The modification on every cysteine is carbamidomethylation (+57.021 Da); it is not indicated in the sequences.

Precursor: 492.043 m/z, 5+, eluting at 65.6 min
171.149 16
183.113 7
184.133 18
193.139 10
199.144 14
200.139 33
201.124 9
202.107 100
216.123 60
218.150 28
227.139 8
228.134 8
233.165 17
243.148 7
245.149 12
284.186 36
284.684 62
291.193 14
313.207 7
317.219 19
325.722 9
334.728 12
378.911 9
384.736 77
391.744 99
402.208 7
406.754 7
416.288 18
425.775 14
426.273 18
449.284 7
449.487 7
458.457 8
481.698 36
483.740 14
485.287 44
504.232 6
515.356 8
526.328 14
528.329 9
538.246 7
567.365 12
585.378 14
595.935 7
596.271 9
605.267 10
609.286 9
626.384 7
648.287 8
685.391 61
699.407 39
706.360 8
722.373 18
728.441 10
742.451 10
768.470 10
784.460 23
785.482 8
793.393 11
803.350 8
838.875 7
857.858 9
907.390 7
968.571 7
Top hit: NIDNPAIADIYTEHAHQVVVAK with a calcium ion in place of two protons (+37.947 Da); the site is not settled, probability 40%
Measured neutral mass: 2455.179 Da
Ions assigned:
200.14	a2
201.12	y2-NH3
218.15	y2
228.13	b2
317.22	y3
416.29	y4
515.36	y5
605.27	b16^3+
626.38	y6-NH3
803.35	b14^2+
838.88	b15^2+
907.39	b16^2+

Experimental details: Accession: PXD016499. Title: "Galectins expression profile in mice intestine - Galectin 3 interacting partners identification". Species sampled: Mus musculus. Conditions of this sample: strain: C57BL/6; material: jejunum enterocytes. The digesting enzyme was trypsin. Tandem mass spectra were obtained by HCD.